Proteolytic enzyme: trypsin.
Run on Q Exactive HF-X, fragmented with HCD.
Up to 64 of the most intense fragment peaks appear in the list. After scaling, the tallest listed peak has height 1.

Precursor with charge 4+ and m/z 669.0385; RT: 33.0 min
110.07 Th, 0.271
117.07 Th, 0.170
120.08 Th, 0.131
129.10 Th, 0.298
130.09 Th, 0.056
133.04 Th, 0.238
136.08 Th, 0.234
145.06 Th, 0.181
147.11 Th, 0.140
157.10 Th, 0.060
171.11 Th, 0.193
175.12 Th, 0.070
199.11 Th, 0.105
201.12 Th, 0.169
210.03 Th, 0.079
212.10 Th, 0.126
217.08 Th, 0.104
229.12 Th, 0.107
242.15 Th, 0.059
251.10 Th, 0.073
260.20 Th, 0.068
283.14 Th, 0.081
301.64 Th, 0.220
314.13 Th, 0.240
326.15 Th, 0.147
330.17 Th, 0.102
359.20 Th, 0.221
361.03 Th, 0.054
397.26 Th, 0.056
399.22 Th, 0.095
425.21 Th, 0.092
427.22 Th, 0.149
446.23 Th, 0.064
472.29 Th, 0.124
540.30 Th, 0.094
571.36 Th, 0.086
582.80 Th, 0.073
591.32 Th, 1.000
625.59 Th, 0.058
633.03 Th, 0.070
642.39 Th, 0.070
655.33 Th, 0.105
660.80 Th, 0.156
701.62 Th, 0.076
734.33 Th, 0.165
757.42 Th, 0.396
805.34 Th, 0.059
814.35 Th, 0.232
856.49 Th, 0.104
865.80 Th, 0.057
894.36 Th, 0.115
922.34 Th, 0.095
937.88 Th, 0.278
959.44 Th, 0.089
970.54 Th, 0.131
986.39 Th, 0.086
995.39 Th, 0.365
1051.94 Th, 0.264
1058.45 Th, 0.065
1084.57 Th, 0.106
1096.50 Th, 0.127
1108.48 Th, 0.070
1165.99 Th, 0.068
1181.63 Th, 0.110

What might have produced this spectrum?
GSPTDLLDSC[+57.0215]C[+57.0215]FSHHC[+57.0215]C[+57.0215]IEHLK, probability 99%

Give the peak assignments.
y1+ +K at 147.11, y2+ +L at 260.20, y3+ +H at 397.26, y7+ at 959.44, y8+ +H at 1096.50, y10++ +SH at 660.80, y11++ +F at 734.33, y12++ +C[+57.0215] at 814.35, y13++ +C[+57.0215] at 894.36, y15++ +DS at 995.39, y16++ +L at 1051.94, y16+++ at 701.62, y17++ +L at 1108.48, y18++ +D at 1165.99, y20++++ +PT at 633.03, b2+ +GS at 145.06, y1-H2O+ at 129.10, y1-NH3+ at 130.09, y12-H2O++ at 805.34, y15-H2O++ at 986.39, a2+ at 117.07, int PTD at 314.13, int TDL at 330.17, int PTDL at 427.22, int PTDLL at 540.30, int PTDLLD at 655.33, imm(H) at 110.07, imm(F) at 120.08, imm(C(cam)) at 133.04
Another precursor seems to contribute: GVPNNVDAVLPSR/2 at m/z 669.36, with b2+ at 157.10, y1+ at 175.12, y3+ at 359.20, y4+ at 472.29, y5+ at 571.36, y6+ at 642.39, y7+ at 757.42, y8+ at 856.49, y9+ at 970.54, y10+ at 1084.57, y11+ at 1181.63